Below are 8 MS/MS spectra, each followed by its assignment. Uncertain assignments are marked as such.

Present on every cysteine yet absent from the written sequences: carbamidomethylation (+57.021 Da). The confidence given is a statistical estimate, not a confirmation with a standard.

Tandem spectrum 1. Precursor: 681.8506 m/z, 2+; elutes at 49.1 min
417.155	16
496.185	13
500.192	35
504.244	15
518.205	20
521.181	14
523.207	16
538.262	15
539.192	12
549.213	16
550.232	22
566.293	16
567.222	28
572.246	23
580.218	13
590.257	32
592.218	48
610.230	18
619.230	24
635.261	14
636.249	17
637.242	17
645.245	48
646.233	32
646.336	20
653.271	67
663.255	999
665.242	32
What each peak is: none
Sequence: YVGNIYTGSLYL
Reliability: 0.55

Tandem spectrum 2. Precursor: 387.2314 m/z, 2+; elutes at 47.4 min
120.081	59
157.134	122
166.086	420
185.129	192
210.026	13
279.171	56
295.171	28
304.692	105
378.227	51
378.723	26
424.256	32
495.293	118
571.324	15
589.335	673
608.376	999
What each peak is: immonium F at 120.081 | a2+ at 157.134 | y1+ at 166.086 | b2+ at 185.129 | y2+ at 279.171 | p-H2O++ at 378.227 | p-NH3++ at 378.723 | internal-IPNV at 424.256 | b5+ at 495.293 | y5+ at 589.335 | b6+ at 608.376
Sequence: AIPNVLF
Reliability: 0.90
Mods: none; Calculated monoisotopic mass: 772.4483 Da; Mass error: -0.1 ppm; Peptide ends: one end was not made by the enzyme

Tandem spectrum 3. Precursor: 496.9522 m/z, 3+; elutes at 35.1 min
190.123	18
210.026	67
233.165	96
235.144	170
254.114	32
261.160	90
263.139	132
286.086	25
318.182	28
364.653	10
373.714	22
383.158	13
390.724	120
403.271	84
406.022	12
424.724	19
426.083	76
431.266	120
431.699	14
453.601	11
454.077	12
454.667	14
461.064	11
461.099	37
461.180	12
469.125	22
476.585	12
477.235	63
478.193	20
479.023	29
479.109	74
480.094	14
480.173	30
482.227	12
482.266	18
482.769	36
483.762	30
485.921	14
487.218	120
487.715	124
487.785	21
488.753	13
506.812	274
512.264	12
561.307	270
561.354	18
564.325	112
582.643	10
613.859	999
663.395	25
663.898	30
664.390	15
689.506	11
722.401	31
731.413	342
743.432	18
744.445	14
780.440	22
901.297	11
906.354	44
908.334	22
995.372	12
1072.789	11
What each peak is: a2+ at 235.144 | b2+ at 263.139 | b6++ at 373.714 | b4+ at 477.235 | y9++ at 506.812 | y10++ at 564.325 | y11++ at 613.859 | y12++ at 663.395 | y12++ 13C at 663.898 | y7+ at 743.432
Sequence: YVVDLRPLTGLDK
Reliability: 0.90
Mods: none; Calculated monoisotopic mass: 1487.8348 Da; Mass error: -0.0 ppm; Peptide ends: one end was not made by the enzyme

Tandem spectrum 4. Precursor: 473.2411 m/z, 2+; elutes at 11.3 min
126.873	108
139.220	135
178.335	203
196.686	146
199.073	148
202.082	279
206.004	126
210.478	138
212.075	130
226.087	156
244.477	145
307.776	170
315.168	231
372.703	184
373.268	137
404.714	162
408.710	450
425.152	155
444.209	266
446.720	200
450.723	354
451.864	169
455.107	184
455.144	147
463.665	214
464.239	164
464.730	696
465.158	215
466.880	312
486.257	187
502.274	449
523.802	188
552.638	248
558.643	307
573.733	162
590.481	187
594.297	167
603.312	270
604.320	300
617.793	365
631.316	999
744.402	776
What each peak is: none
Sequence: unidentified

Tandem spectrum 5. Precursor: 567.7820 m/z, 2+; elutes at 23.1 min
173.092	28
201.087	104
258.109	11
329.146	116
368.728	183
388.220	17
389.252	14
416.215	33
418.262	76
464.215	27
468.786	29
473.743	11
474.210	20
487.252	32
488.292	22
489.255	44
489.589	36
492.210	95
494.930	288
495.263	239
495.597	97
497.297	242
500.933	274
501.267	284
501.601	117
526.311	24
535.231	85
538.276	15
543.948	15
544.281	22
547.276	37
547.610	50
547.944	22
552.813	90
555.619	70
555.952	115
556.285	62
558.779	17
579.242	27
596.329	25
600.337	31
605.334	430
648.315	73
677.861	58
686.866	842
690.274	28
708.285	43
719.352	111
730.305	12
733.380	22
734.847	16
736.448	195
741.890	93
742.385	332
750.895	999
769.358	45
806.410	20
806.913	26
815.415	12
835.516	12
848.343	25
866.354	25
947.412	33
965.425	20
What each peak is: a4+ at 388.220 | b4+ at 416.215 | y9++ at 473.743 | b5+ at 487.252 | y5+ at 535.231 | p-H2O++ at 558.779 | b6+ at 600.337 | y6+ at 648.315 | y7+ at 719.352 | y8-NH3+ at 815.415
Sequence: STNIAIN[+0.9840]GMGR
Reliability: 0.30

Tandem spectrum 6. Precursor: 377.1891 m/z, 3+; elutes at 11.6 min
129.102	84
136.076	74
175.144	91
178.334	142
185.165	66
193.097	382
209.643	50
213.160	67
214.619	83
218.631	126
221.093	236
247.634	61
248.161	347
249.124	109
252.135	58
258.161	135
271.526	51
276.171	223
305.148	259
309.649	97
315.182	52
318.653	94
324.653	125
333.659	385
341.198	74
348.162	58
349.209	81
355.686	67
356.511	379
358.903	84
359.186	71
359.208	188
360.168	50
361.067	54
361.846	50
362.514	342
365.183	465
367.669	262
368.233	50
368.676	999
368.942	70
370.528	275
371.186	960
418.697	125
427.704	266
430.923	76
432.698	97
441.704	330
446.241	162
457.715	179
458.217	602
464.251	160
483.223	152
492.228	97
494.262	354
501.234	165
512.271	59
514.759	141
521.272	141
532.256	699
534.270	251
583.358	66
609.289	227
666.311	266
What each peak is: y1-H2O+ at 129.102 | immonium Y at 136.076 | y4-H2O++ at 247.634 | y2+ at 248.161 | internal-FT at 249.124 | b5-H2O++ at 252.135 | b2-H2O+ at 258.161 | b2+ at 276.171 | y5++ at 305.148 | b6++ at 309.649 | y6-H2O++ at 324.653 | y6++ at 333.659 | y3+ at 349.209 | b3-H2O+ at 359.208 | p-H2O+++ at 371.186 | y8-H2O++ at 418.697 | b8-H2O++ at 432.698 | b8++ at 441.704 | b4-H2O+ at 446.241 | b4+ at 464.251 | b9-H2O++ at 483.223 | b9++ at 492.228 | y4-H2O+ at 494.262 | y9++ at 501.234 | y4+ at 512.271 | b5+ at 521.272 | y5+ at 609.289 | y6+ at 666.311
Sequence: KFTSGD[-18.0106]YTTK
Reliability: 0.70
Alternative assignments: KFTSGDYT[-18.0106]TK (confidence 0.15)
The fragments leave the site open.

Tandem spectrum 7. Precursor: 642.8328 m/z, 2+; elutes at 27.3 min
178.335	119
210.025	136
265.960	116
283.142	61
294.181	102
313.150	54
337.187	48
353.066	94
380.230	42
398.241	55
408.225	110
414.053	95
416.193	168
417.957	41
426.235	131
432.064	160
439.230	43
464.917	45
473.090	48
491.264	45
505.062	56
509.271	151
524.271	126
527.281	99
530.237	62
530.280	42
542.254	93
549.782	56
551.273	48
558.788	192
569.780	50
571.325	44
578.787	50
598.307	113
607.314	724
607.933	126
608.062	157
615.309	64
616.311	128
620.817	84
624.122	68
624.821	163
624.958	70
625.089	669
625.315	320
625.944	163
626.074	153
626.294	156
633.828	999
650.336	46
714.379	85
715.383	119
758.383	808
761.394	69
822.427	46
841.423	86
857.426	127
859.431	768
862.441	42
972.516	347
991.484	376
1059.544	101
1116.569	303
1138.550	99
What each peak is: y2+ at 294.181 | b4+ at 313.150 | a5+ at 398.241 | b5-H2O+ at 408.225 | b5+ at 426.235 | b6-H2O+ at 509.271 | y4+ at 524.271 | b6+ at 527.281 | y9++ at 530.280 | y10-H2O++ at 549.782 | y10++ at 558.788 | b11++ at 569.780 | y11-H2O++ at 598.307 | y11++ at 607.314 | p-H2O++ at 633.828 | y6+ at 758.383 | b8+ at 761.394 | y7-H2O+ at 841.423 | y7+ at 859.431 | b9+ at 862.441 | y8+ at 972.516 | b10+ at 991.484 | y9+ at 1059.544 | y10+ at 1116.569 | b11+ at 1138.550
Sequence: APGSITPHTEFK
Reliability: 0.99
Mods: none; Calculated monoisotopic mass: 1283.6510 Da; Mass error: +0.0 ppm; Peptide ends: one end was not made by the enzyme

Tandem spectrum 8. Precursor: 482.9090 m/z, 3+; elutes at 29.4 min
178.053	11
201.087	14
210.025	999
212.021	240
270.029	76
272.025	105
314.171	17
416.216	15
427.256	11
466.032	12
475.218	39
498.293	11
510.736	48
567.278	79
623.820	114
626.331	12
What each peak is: b2+ at 201.087 | b3+ at 314.171 | y11+++ at 416.216 | b4+ at 427.256 | y8++ at 475.218 | b5+ at 498.293 | y9++ at 510.736 | y10++ at 567.278 | y11++ at 623.820
Sequence: AEIIAFN[+0.9840]GNFHGR
Reliability: 0.55
Alternative assignments: AEIIAFNGN[+0.9840]FHGR (confidence 0.20)
The fragments leave the site open.

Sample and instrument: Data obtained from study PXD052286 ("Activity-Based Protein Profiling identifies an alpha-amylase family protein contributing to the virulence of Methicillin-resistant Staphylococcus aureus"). The analysed material came from Staphylococcus aureus. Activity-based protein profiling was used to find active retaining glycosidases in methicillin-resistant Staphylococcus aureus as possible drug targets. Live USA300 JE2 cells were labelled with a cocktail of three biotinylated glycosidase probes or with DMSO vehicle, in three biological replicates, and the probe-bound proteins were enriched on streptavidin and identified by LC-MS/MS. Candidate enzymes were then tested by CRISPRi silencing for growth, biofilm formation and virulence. Sample conditions: strain: USA300 JE2; material: cells; medium: tryptic soy agar with 100 mM MgCl2; time: 24 h growth; extract: streptavidin enrichment of probe-labelled proteins. Enzymatic digestion was performed using trypsin. The instrument was LTQ Orbitrap, and the fragmentation method was CID.